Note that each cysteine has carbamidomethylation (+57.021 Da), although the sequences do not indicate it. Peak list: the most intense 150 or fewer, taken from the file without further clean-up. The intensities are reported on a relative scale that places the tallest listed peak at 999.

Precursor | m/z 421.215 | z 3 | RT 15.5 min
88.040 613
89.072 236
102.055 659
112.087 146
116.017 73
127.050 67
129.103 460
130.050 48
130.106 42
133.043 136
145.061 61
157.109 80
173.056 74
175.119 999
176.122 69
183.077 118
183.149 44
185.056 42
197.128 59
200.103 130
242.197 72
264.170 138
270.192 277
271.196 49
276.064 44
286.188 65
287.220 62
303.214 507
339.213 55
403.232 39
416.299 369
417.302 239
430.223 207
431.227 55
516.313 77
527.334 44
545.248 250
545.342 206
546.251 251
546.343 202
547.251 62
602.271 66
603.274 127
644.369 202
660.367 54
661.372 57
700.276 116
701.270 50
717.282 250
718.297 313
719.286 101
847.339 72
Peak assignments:
mz,ion
175.119,y1
102.055,imm E
88.040,imm D
303.214,y2
416.299,y3
270.192,b2
545.248,b4
430.223,b3
545.342,y4
112.087,imm R-NH3
264.170,y4-H2O(2+)
133.043,imm C(cam)
700.276,b6-NH3
157.109,y1-H2O
173.056,internal DG
242.197,a2
176.122,y1+i
602.271,b5
286.188,y2-NH3
145.061,internal DG-CO
431.227,b3+i
660.367,y5
271.196,b2+i
276.064,internal CD
527.334,y4-H2O
Possible peptides:
  RICDGDELKR | high, 99%
Modified residues: only the fixed ones | Chemical formula: C50H88N18O18S | Calculated monoisotopic mass: 1260.6245 Da | Backbone bonds with an ion: 8 of 9 | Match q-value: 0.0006 | Measured neutral mass: 1260.623 Da | Order not fixed by the main ion series: R1-I2

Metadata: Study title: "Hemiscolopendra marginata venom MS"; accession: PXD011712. Sample species: Hemiscolopendra marginata. Proteomic characterisation of whole venom from two individual centipedes (Hemiscolopendra marginata). Each venom was trypsin-digested, spiked with E. coli protein standards and run in technical triplicate for label-free quantification. Conditions of this sample: material: whole venom; treatment: spiked with E. coli protein standards. The proteins had been digested by trypsin. Spectra were acquired on Q Exactive.